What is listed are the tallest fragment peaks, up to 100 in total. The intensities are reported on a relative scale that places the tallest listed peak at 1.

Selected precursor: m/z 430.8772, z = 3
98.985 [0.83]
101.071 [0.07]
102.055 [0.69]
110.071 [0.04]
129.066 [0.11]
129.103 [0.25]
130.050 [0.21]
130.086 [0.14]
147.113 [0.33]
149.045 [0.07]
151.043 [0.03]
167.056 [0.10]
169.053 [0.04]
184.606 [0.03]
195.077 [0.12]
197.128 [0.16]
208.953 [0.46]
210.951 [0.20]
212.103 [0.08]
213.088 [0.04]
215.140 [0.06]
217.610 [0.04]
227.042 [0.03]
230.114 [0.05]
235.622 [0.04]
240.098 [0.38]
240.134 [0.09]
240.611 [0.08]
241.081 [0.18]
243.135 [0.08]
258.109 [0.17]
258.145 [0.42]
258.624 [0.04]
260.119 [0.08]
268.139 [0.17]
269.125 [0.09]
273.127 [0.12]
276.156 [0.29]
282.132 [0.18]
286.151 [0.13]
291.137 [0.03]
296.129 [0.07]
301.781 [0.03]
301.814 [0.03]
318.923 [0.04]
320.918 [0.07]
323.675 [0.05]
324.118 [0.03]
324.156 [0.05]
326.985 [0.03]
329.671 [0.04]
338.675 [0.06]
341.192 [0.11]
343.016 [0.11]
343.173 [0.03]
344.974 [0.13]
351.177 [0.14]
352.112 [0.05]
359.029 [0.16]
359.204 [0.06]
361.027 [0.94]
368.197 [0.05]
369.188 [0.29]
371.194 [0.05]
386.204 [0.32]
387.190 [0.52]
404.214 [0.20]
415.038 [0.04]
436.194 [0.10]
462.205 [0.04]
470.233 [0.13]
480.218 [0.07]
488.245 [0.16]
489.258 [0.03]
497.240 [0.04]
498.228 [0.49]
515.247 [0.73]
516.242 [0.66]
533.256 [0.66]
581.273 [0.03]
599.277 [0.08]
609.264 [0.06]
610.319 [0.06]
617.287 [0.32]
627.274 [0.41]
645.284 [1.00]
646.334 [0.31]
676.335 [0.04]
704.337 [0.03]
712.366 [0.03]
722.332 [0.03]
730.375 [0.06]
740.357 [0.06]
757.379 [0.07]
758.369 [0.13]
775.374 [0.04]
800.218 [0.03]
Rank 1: ERTEELEQEK (0.99)
Modified residues: none | Formula: C52H87N15O23 | Mass error: -0.1 ppm | Intensity explained: 61% | Cleavages seen: 7 of 9 | From protein: Retinal guanylyl cyclase 1 (Gucy2e, P52785) | Protein positions: 840-849 | Protein's organism: Mus musculus | Observed mass: 1289.610 Da | Stretches of unproven order: E1-R2, T3-E4
What each peak is: 147.113 is y1, 276.156 is y2, 404.214 is y3, 533.256 is y4, 646.334 is y5, 323.675 is y5 2+, 286.151 is b2, 516.242 is b4, 258.624 is b4 2+, 645.284 is b5, 758.369 is b6, 129.103 is y1-H2O, 130.086 is y1-NH3, 258.145 is y2-H2O, 386.204 is y3-H2O, 387.190 is y3-NH3, 515.247 is y4-H2O, 757.379 is y6-H2O, 268.139 is b2-H2O, 269.125 is b2-NH3, 369.188 is b3-H2O, 498.228 is b4-H2O, 627.274 is b5-H2O, 740.357 is b6-H2O, 102.055 is a1, 359.204 is a3, 488.245 is a4, 617.287 is a5, 730.375 is a6, 215.140 is internal EL-CO, 230.114 is internal EQ-CO, 240.098 is internal EQ-H2O, 243.135 is internal EL, 258.109 is internal EQ, 371.194 is internal LEQ, 101.071 is imm. Q

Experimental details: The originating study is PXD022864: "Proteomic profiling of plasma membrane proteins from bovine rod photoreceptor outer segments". The study's record names Bos taurus and Mus musculus. Experimental condition: material: retina serial section; section number: 1. Digestion: trypsin. Tandem mass spectra were obtained on Q Exactive HF by means of HCD fragmentation.